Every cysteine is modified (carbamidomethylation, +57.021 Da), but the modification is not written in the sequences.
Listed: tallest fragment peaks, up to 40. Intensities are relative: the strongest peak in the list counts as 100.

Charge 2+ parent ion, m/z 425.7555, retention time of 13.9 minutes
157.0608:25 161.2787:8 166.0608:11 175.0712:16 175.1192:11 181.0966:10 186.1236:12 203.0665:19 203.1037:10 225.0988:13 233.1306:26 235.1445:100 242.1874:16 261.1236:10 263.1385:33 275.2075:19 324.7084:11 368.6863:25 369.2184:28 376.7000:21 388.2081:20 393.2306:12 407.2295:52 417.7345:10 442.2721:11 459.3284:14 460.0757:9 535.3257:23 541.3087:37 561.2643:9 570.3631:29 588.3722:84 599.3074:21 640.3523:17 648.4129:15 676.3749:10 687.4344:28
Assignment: YVEAIKK
Match probability: 0.99
Not ruled out: none
Modified residues: none; Backbone bonds with an ion: 4 of 6; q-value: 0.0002; Source protein: PhoH-like protein (phoH, O67366); Residues the ladder does not order: A4-I5
Fragment matches: 275.21 = y2, 459.33 = y4, 588.37 = y5, 687.43 = y6, 263.14 = b2, 570.36 = y5-H2O, 235.14 = a2

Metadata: The sample was obtained from Aquifex aeolicus. Recorded for this sample: strain: VF5; material: cells; medium: SME mineral medium with thiosulfate under H2/CO2; time: late exponential phase; extract: total protein extract (5% SDS), S-Trap digestion. Digestion of the proteins employed trypsin. For these measurements the instrument was Q Exactive and fragmentation was done by HCD.